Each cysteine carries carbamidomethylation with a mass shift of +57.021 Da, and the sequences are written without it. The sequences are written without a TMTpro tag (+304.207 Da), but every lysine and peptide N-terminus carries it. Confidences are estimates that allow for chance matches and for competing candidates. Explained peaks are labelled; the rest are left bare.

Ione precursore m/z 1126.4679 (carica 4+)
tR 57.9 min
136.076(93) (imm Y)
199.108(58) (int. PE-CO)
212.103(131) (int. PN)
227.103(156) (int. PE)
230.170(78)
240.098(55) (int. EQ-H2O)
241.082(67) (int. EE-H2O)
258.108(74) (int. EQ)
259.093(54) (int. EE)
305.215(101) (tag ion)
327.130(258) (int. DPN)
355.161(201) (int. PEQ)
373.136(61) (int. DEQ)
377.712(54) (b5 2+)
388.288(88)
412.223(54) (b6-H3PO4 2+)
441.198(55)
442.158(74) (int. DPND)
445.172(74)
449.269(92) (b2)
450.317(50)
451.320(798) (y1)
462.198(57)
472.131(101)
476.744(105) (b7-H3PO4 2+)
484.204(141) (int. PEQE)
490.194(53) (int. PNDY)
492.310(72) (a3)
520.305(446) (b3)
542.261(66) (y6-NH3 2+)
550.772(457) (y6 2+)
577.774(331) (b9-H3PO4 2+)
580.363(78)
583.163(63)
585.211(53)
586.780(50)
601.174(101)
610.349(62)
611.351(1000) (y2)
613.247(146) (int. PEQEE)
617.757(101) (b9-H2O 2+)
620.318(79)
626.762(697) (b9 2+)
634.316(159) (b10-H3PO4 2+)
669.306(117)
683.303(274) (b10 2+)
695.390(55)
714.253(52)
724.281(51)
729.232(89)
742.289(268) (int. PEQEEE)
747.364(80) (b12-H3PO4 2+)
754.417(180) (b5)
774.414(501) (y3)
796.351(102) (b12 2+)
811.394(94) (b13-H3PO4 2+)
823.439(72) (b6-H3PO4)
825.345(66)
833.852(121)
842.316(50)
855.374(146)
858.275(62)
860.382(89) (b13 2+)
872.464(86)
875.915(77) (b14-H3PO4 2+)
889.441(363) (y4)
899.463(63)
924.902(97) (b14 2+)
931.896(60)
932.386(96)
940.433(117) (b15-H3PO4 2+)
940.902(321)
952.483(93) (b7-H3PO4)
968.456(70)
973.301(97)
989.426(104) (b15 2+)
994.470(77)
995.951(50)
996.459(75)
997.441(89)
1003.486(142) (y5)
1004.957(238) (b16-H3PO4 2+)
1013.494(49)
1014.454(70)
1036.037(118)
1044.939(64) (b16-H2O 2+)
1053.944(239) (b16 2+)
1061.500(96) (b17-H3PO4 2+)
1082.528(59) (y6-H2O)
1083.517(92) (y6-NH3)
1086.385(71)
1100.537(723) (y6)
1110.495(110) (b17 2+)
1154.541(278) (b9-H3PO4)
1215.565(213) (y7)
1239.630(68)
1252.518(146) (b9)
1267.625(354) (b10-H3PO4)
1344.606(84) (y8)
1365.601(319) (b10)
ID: GSAPHS[Phospho]ESDLPEQEEEILGS[Phospho]DDDEQEDPNDYCK
Confidence in the match: high, 98%
Explained intensity: 78%; Bond coverage: 19 of 32; From protein: SRSF protein kinase 1 (SRPK1, Q96SB4); Protein positions: 32-64; Precursor neutral mass: 4501.842 Da; Stretches of unproven order: G1-S2, P4-H5, S6-D9, P11-E12, L18-Q25

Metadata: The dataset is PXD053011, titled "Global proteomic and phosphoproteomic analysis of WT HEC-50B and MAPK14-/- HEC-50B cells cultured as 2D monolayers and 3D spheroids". In terms of species, the sample is from Homo sapiens. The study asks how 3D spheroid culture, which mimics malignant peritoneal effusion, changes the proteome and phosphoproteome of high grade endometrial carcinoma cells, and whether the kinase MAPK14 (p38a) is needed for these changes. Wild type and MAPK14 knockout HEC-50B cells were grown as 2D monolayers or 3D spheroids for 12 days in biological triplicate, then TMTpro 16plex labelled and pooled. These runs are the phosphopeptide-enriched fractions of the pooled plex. Experimental condition: strain: HEC-50B; material: cells; time: 12 days culture; extract: phosphopeptides (Fe-NTA enrichment); mixed conditions: wild type and MAPK14 knockout, 2D monolayer and 3D spheroid; fraction: 1. Peptides were generated by digestion with trypsin. Instrument = Orbitrap Exploris 480; fragmentation = HCD.